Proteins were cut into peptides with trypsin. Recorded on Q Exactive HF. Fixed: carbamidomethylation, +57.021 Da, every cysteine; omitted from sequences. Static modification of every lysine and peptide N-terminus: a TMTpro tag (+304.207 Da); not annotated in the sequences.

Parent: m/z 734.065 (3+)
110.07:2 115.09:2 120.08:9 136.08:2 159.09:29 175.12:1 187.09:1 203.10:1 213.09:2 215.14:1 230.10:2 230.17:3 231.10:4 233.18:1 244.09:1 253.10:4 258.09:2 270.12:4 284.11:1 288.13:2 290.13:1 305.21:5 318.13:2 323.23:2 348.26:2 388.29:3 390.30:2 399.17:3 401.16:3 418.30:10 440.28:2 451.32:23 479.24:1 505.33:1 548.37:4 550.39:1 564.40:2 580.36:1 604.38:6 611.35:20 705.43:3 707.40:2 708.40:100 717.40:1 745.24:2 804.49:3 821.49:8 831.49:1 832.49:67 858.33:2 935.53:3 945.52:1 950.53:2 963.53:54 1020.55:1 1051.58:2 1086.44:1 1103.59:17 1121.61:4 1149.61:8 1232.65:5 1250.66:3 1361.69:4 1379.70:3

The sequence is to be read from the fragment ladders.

The uncharged mass of the precursor at m/z 734.065 (3+) is 2199.173 Da.

Take water plus a proton (19.018) as the start and read the y series from the C-terminus:
y1 451.32: +432.30 = K(+304.21)
y2 611.35: +160.03 = C(+57.02)
y3 708.40: +97.05 = P
y4 821.49: +113.09 = L/I
y5 950.53: +129.04 = E
y6 1051.58: +101.05 = T
From the end of the y ladder to the whole peptide (MH+): 1148.60 = an unassigned stretch

b-ion ladder, read starting at the N-terminus, from a single proton (1.007):
b1 418.30: +417.29 = L/I with the terminal +304.21
b2 604.38: +186.08 = W
b4 832.49: +228.11 = a gap that fits D + L/I, or E + V, or M + P (order open)
b5 963.53: +131.04 = M
b6 1149.61: +186.08 = W
b7 1250.66: +101.05 = T
b8 1379.70: +129.04 = E

Partial sequence: LW{228.11}MWTELPCK. L = Leu or Ile.

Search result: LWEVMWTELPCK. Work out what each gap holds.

EV accounts for the 228.11 gap (calc. 228.111).
Whole peptide: calculated 2199.172 Da, measured 2199.173.

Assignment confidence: almost certain
Annotation: 159.09 (imm. W); 203.10 (internal TE-CO); 213.09 (internal TE-H2O); 230.10 (internal PC-CO); 231.10 (internal TE); 258.09 (internal PC); 270.12 (internal WT-H2O); 288.13 (internal WT); 290.13 (internal MW-CO); 305.21 (whole tag); 318.13 (internal MW); 390.30 (a1); 418.30 (b1); 451.32 (y1); 604.38 (b2); 611.35 (y2); 705.43 (a3); 708.40 (y3); 804.49 (a4); 821.49 (y4); 832.49 (b4); 935.53 (a5); 945.52 (b5-H2O); 950.53 (y5); 963.53 (b5); 1051.58 (y6); 1121.61 (a6); 1149.61 (b6); 1232.65 (b7-H2O); 1250.66 (b7); 1361.69 (b8-H2O); 1379.70 (b8)